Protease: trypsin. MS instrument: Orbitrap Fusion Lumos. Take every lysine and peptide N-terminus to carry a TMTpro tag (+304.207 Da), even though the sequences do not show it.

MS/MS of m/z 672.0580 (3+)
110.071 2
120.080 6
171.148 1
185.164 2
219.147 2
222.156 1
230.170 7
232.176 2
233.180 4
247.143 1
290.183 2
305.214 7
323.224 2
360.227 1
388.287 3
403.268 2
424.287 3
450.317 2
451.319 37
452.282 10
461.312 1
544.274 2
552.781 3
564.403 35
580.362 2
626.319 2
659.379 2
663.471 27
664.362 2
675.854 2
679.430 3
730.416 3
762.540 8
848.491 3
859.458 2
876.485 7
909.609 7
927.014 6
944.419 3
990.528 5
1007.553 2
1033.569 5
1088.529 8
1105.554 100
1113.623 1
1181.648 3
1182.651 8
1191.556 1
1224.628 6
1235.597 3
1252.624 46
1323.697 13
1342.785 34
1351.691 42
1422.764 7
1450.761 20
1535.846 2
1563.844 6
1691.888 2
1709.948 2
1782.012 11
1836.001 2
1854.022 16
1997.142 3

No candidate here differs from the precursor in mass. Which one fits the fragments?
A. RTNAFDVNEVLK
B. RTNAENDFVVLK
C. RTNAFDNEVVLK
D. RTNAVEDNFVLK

Pick B, RTNAENDFVVLK. The number of matched b and y ions is 7 for A, 13 for B, 9 for C and 7 for D.

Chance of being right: 99%
Peak annotations: y1 = 451.319, y2 = 564.403, y3 = 663.471, y4 = 762.540, y5 = 909.609, b1 = 461.312, b5 = 876.485, b6 = 990.528, b7 = 1105.554, b8 = 1252.624, b9 = 1351.691, b10 = 1450.761, b11 = 1563.844, y11-H2O = 1535.846, b3-NH3 = 659.379, b4-NH3 = 730.416, b5-NH3 = 859.458, b7-NH3 = 1088.529, b7-H2O(2+) = 544.274, b8-NH3 = 1235.597, a5 = 848.491, a8 = 1224.628, a9 = 1323.697, a10 = 1422.764, int(FV-CO) = 219.147, int(FV) = 247.143, imm F = 120.080, cleaved tag = 305.214